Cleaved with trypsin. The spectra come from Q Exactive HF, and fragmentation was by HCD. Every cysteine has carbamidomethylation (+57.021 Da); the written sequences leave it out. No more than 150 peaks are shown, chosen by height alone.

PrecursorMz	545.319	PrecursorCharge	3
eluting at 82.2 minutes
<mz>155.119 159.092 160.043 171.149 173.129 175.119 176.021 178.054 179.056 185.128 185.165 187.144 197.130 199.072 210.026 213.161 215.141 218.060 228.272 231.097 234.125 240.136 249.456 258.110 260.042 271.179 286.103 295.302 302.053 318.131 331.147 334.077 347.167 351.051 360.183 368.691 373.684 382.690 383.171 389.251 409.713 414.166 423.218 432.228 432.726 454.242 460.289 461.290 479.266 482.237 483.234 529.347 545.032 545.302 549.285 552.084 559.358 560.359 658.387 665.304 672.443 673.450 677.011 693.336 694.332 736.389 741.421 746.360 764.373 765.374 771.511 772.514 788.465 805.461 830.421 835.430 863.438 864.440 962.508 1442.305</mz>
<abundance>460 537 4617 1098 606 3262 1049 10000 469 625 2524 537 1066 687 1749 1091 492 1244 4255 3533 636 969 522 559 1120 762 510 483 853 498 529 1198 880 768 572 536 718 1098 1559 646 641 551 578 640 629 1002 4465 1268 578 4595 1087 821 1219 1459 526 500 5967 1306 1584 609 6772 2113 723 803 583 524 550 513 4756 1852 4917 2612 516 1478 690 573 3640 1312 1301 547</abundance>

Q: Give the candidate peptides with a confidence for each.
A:
  TSGHVPNAVVLVATIR | very strong, 99%

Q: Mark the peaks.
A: 175.119: y1, 185.165: VL-CO internal, 187.144: TI-CO internal, 197.130: VP internal, 213.161: VL internal, 215.141: TI internal, 271.179: y2-NH3, 347.167: b7^2, 373.684: b8-H2O^2, 382.690: b8^2, 383.171: b4, 389.251: y3, 423.218: b9-H2O^2, 432.228: b9^2, 432.726: b9^2 M+1, 454.242: a5, 460.289: y4, 461.290: y4 M+1, 482.237: b5, 559.358: y5, 560.359: y5 M+1, 672.443: y6, 673.450: y6 M+1, 693.336: b7, 746.360: b8-H2O, 764.373: b8, 765.374: b8 M+1, 771.511: y7, 772.514: y7 M+1, 863.438: b9, 864.440: b9 M+1, 962.508: b10

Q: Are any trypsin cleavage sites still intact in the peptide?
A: Zero missed sites.

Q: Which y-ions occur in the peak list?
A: y1, y3, y4, y5, y6 and y7.

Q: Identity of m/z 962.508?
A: m/z 962.508 represents b10, namely the first 10 residues (TSGHVPNAVV), charge 1+.

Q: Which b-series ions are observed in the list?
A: b4, b5, b7, b8, b9 and b10.